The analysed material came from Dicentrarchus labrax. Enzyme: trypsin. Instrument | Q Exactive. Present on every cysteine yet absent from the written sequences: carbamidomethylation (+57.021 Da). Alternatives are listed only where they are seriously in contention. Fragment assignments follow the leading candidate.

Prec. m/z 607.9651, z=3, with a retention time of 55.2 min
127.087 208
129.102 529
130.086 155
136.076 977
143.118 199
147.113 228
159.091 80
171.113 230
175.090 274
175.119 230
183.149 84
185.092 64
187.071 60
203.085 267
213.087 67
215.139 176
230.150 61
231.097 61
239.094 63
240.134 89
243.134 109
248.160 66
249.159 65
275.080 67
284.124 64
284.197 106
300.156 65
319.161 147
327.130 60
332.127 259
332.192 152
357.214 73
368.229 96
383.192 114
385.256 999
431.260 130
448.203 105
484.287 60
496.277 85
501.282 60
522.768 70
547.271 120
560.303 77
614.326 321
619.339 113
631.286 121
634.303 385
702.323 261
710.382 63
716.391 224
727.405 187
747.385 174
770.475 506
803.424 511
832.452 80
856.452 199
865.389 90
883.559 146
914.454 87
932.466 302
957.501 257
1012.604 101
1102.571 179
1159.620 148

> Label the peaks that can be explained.
385.256  y3+
136.076  imm. Y
614.326  y5+
702.323  b6+
957.501  y8+
175.119  y1+
856.452  y7+
727.405  y6+
631.286  b5+
368.229  y3-NH3+
865.389  b7+
240.134  b2-H2O+
357.214  b3+
710.382  y6-NH3+
230.150  a2+
327.130  NDP internal

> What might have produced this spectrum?
1) KEVCNAYTELNDPIR: almost certain